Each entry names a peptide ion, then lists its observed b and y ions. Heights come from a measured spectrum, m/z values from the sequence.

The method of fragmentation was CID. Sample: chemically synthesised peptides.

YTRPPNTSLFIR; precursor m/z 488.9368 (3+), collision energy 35
(175.119,0.04) "y1"
(218.139,0.04) "y3 2+"
(259.640,0.02) "b4 2+"
(265.118,0.25) "b2"
(274.681,0.08) "y4 2+"
(288.203,0.15) "y2"
(308.166,0.02) "b5 2+"
(318.197,0.04) "y5 2+"
(365.188,0.21) "b6 2+"
(368.721,0.08) "y6 2+"
(415.711,0.56) "b7 2+"
(421.219,0.12) "b3"
(435.271,0.98) "y3"
(459.227,0.67) "b8 2+"
(474.269,0.10) "y8 2+"
(515.769,0.58) "b9 2+"
(518.272,0.04) "b4"
(522.795,0.19) "y9 2+"
(548.355,0.77) "y4"
(589.304,0.15) "b10 2+"
(600.846,1.00) "y10 2+"
(635.388,0.54) "y5"
(645.846,0.02) "b11 2+"
(651.370,0.88) "y11 2+"
(729.368,0.19) "b6"
(736.435,0.19) "y6"
(830.416,0.10) "b7"
(917.448,0.06) "b8"

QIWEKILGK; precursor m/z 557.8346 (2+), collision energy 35
(204.134,0.10) "y2"
(242.150,0.14) "b2"
(317.218,0.17) "y3"
(428.229,0.07) "b3"
(430.302,0.17) "y4"
(437.263,0.17) "y7 2+"
(484.782,0.10) "b8 2+"
(493.805,0.14) "y8 2+"
(687.440,0.21) "y6"
(798.451,0.03) "b6"
(873.519,1.00) "y7"
(911.535,0.14) "b7"
(968.556,0.14) "b8"
(986.603,0.10) "y8"

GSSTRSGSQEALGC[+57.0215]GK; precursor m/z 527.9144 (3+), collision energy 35
(204.134,0.02) "y2"
(267.639,0.02) "y5 2+"
(303.157,0.05) "y6 2+"
(360.667,0.02) "b8 2+"
(364.165,0.07) "y3"
(367.679,0.02) "y7 2+"
(421.186,1.00) "y4"
(424.696,0.13) "b9 2+"
(431.708,0.05) "y8 2+"
(475.224,0.10) "y9 2+"
(489.242,0.37) "b5"
(503.735,0.12) "y10 2+"
(534.270,0.55) "y5"
(547.251,0.07) "y11 2+"
(576.274,0.02) "b6"
(581.278,0.82) "b12 2+"
(605.308,0.43) "y6"
(609.789,0.05) "b13 2+"
(625.301,0.07) "y12 2+"
(633.295,0.03) "b7"
(675.825,0.13) "y13 2+"
(689.804,0.03) "b14 2+"
(718.315,0.03) "b15 2+"
(719.341,0.47) "y14 2+"
(720.327,0.18) "b8"
(734.350,0.22) "y7"
(762.857,0.02) "y15 2+"
(848.386,0.05) "b9"
(1048.465,0.03) "b11"

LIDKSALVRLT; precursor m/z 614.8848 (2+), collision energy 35
(227.175,0.08) "b2"
(233.150,0.02) "y2"
(342.202,0.11) "b3"
(371.229,0.05) "b7 2+"
(389.251,0.19) "y3"
(420.763,0.02) "b8 2+"
(444.287,0.21) "y8 2+"
(470.297,0.14) "b4"
(488.319,0.17) "y4"
(498.814,0.44) "b9 2+"
(501.801,0.48) "y9 2+"
(555.356,1.00) "b10 2+"
(557.329,0.21) "b5"
(558.343,0.24) "y10 2+"
(601.403,0.24) "y5"
(628.366,0.09) "b6"
(672.440,0.39) "y6"
(741.451,0.22) "b7"
(759.472,0.97) "y7"
(840.519,0.13) "b8"
(887.567,0.18) "y8"
(996.620,0.04) "b9"
(1002.594,0.26) "y9"
(1109.704,0.03) "b10"
(1115.678,0.01) "y10"

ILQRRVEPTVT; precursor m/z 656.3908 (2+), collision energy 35
(219.134,0.02) "y2"
(334.222,0.03) "b5 2+"
(383.756,0.02) "b6 2+"
(417.234,0.04) "y4"
(448.277,0.35) "b7 2+"
(511.335,0.02) "b4"
(547.327,0.17) "b9 2+"
(596.862,1.00) "b10 2+"
(766.505,0.02) "b6"
(801.446,0.02) "y7"
(895.547,0.03) "b7"
(1093.648,0.04) "b9"

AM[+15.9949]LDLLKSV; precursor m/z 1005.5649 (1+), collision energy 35
(332.164,0.05) "b3"
(333.213,0.08) "y3"
(446.297,0.10) "y4"
(447.191,0.16) "b4"
(559.381,0.16) "y5"
(560.275,0.37) "b5"
(673.359,1.00) "b6"
(674.408,0.07) "y6"
(787.492,0.10) "y7"
(801.454,0.17) "b7"
(888.486,0.70) "b8"

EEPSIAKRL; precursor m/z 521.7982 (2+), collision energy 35
(259.092,0.03) "b2"
(288.203,0.02) "y2"
(344.229,0.03) "y6 2+"
(392.756,1.00) "y7 2+"
(416.298,0.04) "y3"
(456.251,0.14) "b8 2+"
(457.277,0.12) "y8 2+"
(487.335,0.12) "y4"
(556.261,0.04) "b5"
(600.419,0.05) "y5"
(627.298,0.01) "b6"
(687.451,0.04) "y6"
(784.504,0.19) "y7"
(913.547,0.02) "y8"

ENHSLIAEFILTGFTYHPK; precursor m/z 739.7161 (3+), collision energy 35
(244.166,0.15) "y2"
(381.224,0.10) "y3"
(396.706,0.02) "y6 2+"
(425.216,0.05) "y7 2+"
(447.719,0.01) "b8 2+"
(468.184,0.02) "b4"
(475.740,0.12) "y8 2+"
(521.254,0.12) "b9 2+"
(532.282,0.21) "y9 2+"
(544.288,0.15) "y4"
(577.796,0.11) "b10 2+"
(581.268,0.02) "b5"
(588.824,0.07) "y10 2+"
(634.338,0.10) "b11 2+"
(645.336,0.28) "y5"
(662.358,0.05) "y11 2+"
(684.862,0.15) "b12 2+"
(694.352,0.05) "b6"
(713.372,0.05) "b13 2+"
(762.398,0.04) "y13 2+"
(765.389,0.03) "b7"
(792.404,0.37) "y6"
(818.940,0.19) "y14 2+"
(849.425,1.00) "y7"
(875.482,0.09) "y15 2+"
(894.432,0.08) "b8"
(918.962,0.41) "b16 2+"
(950.473,0.83) "y8"
(987.528,0.72) "y17 2+"
(1041.500,0.18) "b9"
(1063.557,0.38) "y9"
(1154.584,0.13) "b10"
(1176.641,0.05) "y10"
(1267.668,0.03) "b11"

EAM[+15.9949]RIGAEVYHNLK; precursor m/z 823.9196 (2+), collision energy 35
(374.240,0.13) "y3"
(511.299,0.13) "y4"
(637.303,0.20) "b11 2+"
(674.362,0.20) "y5"
(694.325,1.00) "b12 2+"
(750.867,1.00) "b13 2+"
(759.398,0.53) "y13 2+"
(773.430,0.20) "y6"
(874.409,0.20) "b8"
(973.510,0.27) "y8"
(1030.532,0.13) "y9"
(1136.541,0.27) "b10"
(1273.599,0.20) "b11"

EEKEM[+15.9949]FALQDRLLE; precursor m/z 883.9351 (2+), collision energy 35
(479.272,0.06) "y8 2+"
(516.230,0.09) "b4"
(530.330,0.47) "y4"
(626.324,0.06) "y10 2+"
(645.357,0.41) "y5"
(663.265,0.06) "b5"
(697.324,0.12) "b11 2+"
(753.867,0.25) "b12 2+"
(754.893,0.88) "y12 2+"
(773.415,0.44) "y6"
(810.334,1.00) "b6"
(819.414,0.66) "y13 2+"
(886.499,0.06) "y7"
(957.536,0.41) "y8"
(994.455,0.09) "b8"
(1104.605,0.38) "y9"
(1122.514,0.06) "b9"
(1237.541,0.19) "b10"
(1251.640,0.19) "y10"
(1380.683,0.16) "y11"
(1393.642,0.03) "b11"

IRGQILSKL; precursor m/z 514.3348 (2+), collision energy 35
(260.197,0.11) "y2"
(270.192,0.04) "b2"
(327.214,0.03) "b3"
(341.224,0.01) "b6 2+"
(347.229,0.14) "y3"
(379.742,0.05) "y7 2+"
(384.740,0.04) "b7 2+"
(448.787,0.20) "b8 2+"
(455.272,0.07) "b4"
(457.793,0.61) "y8 2+"
(460.313,0.09) "y4"
(568.357,0.25) "b5"
(573.397,0.02) "y5"
(681.441,1.00) "b6"
(758.477,0.05) "y7"
(768.473,0.79) "b7"
(896.568,0.10) "b8"
(914.578,0.01) "y8"

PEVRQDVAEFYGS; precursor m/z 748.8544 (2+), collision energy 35
(227.103,0.02) "b2"
(326.171,0.12) "b3"
(363.182,0.03) "b6 2+"
(412.717,0.03) "b7 2+"
(448.235,0.06) "b8 2+"
(473.203,0.13) "y4"
(482.272,0.05) "b4"
(512.757,0.48) "b9 2+"
(586.291,1.00) "b10 2+"
(602.246,0.06) "y5"
(610.331,0.08) "b5"
(667.822,0.26) "b11 2+"
(673.283,0.17) "y6"
(696.333,0.24) "b12 2+"
(725.358,0.10) "b6"
(772.351,0.04) "y7"
(824.426,0.48) "b7"
(895.463,0.36) "b8"
(1015.437,0.02) "y9"
(1024.506,0.80) "b9"
(1171.538,0.70) "y10"
(1270.606,0.04) "y11"
(1334.638,0.04) "b11"

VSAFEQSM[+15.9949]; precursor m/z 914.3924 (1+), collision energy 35
(381.144,0.26) "y3"
(405.213,0.16) "b4"
(510.186,0.18) "y4"
(534.256,0.12) "b5"
(657.255,0.45) "y5"
(662.314,1.00) "b6"
(728.292,0.60) "y6"
(749.346,0.69) "b7"
(815.324,0.10) "y7"

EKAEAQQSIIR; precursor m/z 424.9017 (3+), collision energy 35
(175.119,0.10) "y1"
(201.147,0.05) "y3 2+"
(244.663,0.10) "y4 2+"
(288.203,0.50) "y2"
(308.692,0.35) "y5 2+"
(329.182,0.15) "b3"
(372.722,0.10) "y6 2+"
(393.193,0.30) "b7 2+"
(401.287,0.40) "y3"
(408.240,0.15) "y7 2+"
(436.709,0.05) "b8 2+"
(488.319,1.00) "y4"
(493.251,0.10) "b9 2+"
(508.280,0.10) "y9 2+"
(616.378,0.60) "y5"
(657.320,0.05) "b6"